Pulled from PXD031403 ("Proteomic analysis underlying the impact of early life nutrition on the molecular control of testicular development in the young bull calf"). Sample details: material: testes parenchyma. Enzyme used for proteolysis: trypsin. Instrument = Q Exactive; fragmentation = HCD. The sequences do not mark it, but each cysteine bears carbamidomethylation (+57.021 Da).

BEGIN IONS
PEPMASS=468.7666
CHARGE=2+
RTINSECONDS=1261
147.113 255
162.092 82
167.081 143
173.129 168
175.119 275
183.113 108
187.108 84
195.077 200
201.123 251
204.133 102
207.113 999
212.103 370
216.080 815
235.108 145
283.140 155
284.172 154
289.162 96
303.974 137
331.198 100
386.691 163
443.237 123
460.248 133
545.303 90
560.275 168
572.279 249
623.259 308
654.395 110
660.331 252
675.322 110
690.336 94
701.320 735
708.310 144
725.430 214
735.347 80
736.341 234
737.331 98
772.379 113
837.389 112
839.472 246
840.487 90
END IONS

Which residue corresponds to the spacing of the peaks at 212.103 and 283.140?
The two peaks differ by 71.037; this matches alanine (A), residue mass 71.037.

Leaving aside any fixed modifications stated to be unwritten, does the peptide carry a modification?
None to report.

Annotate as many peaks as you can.
| m/z | ion |
|---|---|
| 147.113 | y1 +K |
| 284.172 | y2 +H |
| 654.395 | y6 |
| 725.430 | y7 +A |
| 839.472 | y8 +N |
| 212.103 | b2 +PN |
| 283.140 | b3 +A |
| 195.077 | b2-NH3 |
| 460.248 | precursor-NH3(2+) |

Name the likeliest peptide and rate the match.
PNASVALHK (near certain, 99%)